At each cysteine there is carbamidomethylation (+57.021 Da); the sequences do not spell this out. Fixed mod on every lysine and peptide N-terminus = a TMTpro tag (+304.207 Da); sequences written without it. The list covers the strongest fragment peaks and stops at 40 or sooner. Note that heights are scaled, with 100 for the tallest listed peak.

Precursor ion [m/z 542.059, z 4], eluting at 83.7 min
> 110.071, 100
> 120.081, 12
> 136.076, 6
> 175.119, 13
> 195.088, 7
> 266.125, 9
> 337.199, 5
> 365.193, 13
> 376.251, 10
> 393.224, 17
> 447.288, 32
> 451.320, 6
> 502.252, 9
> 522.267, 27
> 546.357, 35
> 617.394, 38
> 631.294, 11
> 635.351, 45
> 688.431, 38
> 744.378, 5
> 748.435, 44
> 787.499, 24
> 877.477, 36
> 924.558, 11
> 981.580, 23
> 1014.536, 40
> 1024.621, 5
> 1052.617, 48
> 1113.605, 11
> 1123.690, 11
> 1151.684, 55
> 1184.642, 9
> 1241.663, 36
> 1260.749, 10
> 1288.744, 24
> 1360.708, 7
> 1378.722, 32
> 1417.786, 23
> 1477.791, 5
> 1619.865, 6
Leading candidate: AAVAAVHGAVHELLEFAR
Conf.: confident, 99%
Other contenders: none
Elemental formula: C92[13C]7H158N26[15N]2O26 | Calculated monoisotopic mass: 2164.2078 Da | Matched intensity: 95% | Backbone bonds with an ion: 16 of 17 | Protein's organism: Rattus norvegicus | Precursor neutral mass: 2164.207 Da
Annotated peaks:
y1+ 175.119
y3+ 393.224
y4+ 522.267
y5+ 635.351
y6+ 748.435
y7+ 877.477
y8+ 1014.536
y9+ 1113.605
y10+ 1184.642
y11+ 1241.663
y12+ 1378.722
y13+ 1477.791
y15+ 1619.865
b1+ 376.251
b2+ 447.288
b3+ 546.357
b4+ 617.394
b5+ 688.431
b6+ 787.499
b7+ 924.558
b8+ 981.580
b9+ 1052.617
b10+ 1151.684
b11+ 1288.744
b12+ 1417.786
y12-H2O+ 1360.708
a9+ 1024.621
a10+ 1123.690
a11+ 1260.749
HG internal 195.088
HGA internal 266.125
AVHG internal 365.193
imm(H) 110.071
imm(F) 120.081

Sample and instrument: Derived from Rattus norvegicus. Recorded for this sample: material: hippocampus; time: young adult (8 weeks old at start); tmt mix: ethanol gavage and water gavage rats; fraction: 16. Enzyme used for proteolysis: trypsin. The experiment used Q Exactive HF as its mass spectrometer.